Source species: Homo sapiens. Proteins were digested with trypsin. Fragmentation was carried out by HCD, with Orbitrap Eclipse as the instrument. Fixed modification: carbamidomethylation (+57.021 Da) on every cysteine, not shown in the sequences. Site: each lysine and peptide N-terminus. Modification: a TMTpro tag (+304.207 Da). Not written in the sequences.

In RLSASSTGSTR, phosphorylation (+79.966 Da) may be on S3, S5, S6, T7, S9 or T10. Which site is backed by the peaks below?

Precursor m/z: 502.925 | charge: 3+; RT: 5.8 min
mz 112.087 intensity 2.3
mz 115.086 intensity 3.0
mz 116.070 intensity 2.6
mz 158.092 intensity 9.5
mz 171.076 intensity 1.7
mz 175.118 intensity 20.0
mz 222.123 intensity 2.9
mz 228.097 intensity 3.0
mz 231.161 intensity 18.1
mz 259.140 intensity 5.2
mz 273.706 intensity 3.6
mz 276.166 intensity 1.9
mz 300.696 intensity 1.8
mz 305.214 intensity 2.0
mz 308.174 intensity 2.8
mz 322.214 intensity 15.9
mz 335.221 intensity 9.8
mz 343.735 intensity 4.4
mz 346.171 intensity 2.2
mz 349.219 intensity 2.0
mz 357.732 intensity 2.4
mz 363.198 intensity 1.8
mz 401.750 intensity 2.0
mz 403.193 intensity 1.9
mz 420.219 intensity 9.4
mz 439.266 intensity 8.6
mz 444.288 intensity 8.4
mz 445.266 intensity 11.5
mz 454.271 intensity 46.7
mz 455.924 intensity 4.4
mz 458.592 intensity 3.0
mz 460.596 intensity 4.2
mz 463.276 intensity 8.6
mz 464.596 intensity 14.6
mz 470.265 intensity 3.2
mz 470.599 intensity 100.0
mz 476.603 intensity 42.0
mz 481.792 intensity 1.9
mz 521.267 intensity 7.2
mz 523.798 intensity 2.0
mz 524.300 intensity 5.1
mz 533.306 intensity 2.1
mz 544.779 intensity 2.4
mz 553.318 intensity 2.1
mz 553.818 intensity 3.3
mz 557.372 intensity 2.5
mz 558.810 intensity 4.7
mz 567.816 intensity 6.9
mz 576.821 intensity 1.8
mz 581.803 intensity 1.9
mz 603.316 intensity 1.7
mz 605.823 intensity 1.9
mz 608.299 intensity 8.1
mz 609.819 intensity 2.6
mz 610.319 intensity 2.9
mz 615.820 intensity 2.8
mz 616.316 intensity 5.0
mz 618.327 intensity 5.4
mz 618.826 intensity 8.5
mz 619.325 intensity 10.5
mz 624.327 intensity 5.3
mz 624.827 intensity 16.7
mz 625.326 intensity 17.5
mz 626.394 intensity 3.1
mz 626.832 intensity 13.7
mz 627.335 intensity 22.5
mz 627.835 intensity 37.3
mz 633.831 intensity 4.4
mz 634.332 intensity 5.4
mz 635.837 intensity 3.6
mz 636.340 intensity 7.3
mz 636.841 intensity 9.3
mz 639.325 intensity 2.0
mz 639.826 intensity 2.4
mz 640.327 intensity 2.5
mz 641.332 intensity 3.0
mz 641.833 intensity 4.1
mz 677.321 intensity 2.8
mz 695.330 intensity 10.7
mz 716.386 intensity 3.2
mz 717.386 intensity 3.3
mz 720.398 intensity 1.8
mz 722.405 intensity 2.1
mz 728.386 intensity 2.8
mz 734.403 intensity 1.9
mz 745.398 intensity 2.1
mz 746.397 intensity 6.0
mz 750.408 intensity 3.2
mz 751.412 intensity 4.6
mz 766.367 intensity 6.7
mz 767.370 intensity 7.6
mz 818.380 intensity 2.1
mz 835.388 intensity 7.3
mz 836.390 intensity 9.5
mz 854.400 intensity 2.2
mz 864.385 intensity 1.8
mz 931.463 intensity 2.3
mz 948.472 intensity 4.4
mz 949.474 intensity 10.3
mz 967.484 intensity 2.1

The modification sits at S3, so the peptide is RLS[Phospho]ASSTGSTR. There is a fit between y7 at 695.330 and y8 at 766.367 and S3, and none between y7 at 695.330 and y8 at 766.367 and S5. y6 at 608.299, y7 at 695.330 and y8 at 766.367: consistent with S3, not with S6. The signal assigned to y5 at 521.267, y6 at 608.299 and y7 at 695.330 is compatible with S3 and not with T7.

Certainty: 99%
Assignments:
m/z 175.12: y1 +R
m/z 276.17: y2 +T
m/z 363.20: y3 +S
m/z 420.22: y4 +G
m/z 521.27: y5 +T
m/z 608.30: y6 +S
m/z 695.33: y7 +S
m/z 766.37: y8 +A
m/z 231.16: b1++ +R
m/z 158.09: y1-NH3
m/z 259.14: y2-NH3
m/z 346.17: y3-NH3
m/z 403.19: y4-NH3
m/z 677.32: y7-H2O
m/z 835.39: y9-H3PO4
m/z 948.47: y10-H3PO4
m/z 557.37: b2-NH3
m/z 322.21: b3-H3PO4++
m/z 357.73: b4-H3PO4++
m/z 523.80: b8-H3PO4++
m/z 470.27: p-H3PO4+++
m/z 112.09: R-NH3 immonium
m/z 305.21: tag ion